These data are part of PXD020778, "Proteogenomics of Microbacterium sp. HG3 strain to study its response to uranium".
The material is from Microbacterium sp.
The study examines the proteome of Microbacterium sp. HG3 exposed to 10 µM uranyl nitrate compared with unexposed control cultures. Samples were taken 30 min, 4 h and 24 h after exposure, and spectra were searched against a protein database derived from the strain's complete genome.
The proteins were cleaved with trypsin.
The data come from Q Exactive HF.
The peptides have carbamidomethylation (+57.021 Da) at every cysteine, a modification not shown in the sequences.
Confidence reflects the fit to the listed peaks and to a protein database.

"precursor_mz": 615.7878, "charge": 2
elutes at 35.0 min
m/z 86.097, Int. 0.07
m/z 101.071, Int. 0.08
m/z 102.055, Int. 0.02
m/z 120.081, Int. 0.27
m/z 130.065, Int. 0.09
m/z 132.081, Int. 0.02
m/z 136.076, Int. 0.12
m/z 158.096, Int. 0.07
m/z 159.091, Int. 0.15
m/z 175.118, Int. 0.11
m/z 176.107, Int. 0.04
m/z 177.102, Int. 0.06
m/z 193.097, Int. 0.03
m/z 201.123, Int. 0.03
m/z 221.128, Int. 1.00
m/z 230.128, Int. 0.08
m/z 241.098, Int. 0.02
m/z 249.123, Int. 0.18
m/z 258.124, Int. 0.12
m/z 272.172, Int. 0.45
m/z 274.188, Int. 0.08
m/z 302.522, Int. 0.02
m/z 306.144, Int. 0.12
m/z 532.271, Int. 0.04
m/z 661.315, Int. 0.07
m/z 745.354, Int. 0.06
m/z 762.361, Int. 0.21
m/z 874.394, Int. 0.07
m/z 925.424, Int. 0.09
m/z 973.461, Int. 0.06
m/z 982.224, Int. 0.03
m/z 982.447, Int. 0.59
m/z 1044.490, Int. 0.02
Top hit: TFGYTEEEVR - 99%
Modified residues: none
Theoretical neutral mass: 1229.5564 Da
Precursor error: +3.7 ppm
Share of listed intensity explained: 65%
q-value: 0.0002
Neutral mass: 1229.561 Da
Stretches of unproven order: T1-F2
Interpreted peaks:
Imm-E 102.055
Imm-F 120.081
Imm-Y 136.076
y1 175.118
a2 221.128
b2 249.123
y2 274.188
b3 306.144
y4 532.271
y5 661.315
y6 762.361
y7 925.424
y8 982.447